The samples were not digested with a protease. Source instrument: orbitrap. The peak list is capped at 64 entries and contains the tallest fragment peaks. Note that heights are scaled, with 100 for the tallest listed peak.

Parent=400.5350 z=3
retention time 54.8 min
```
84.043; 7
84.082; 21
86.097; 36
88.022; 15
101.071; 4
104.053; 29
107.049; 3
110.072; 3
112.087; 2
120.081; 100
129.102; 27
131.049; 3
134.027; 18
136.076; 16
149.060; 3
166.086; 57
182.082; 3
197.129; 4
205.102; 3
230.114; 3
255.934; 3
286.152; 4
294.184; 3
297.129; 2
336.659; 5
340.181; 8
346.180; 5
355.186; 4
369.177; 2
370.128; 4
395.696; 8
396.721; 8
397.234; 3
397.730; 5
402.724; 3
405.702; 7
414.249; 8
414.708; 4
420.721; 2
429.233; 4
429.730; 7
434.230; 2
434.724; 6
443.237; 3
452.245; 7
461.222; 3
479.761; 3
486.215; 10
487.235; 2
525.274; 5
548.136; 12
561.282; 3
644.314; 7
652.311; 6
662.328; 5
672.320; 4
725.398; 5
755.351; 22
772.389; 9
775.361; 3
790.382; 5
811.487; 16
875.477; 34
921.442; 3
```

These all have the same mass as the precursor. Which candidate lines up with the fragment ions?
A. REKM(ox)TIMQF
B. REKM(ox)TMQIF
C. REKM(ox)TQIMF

REKM(ox)TQIMF, option C. Count the b and y ions that match: 5 for A, 7 for B and 9 for C.

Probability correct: 0.99
Peak labels: {"84.043": "imm E-H2O", "84.082": "imm K-NH3", "86.097": "imm L/I", "101.071": "imm Q", "104.053": "imm M", "112.087": "imm R-NH3", "120.081": "imm F", "166.086": "y1", "230.114": "internal-TQ", "286.152": "b2", "297.129": "y2", "395.696": "b6²⁺", "414.249": "b3", "443.237": "b7-H2O²⁺", "452.245": "b7²⁺", "561.282": "b4", "644.314": "b5-H2O", "662.328": "b5", "772.389": "b6-H2O", "790.382": "b6"}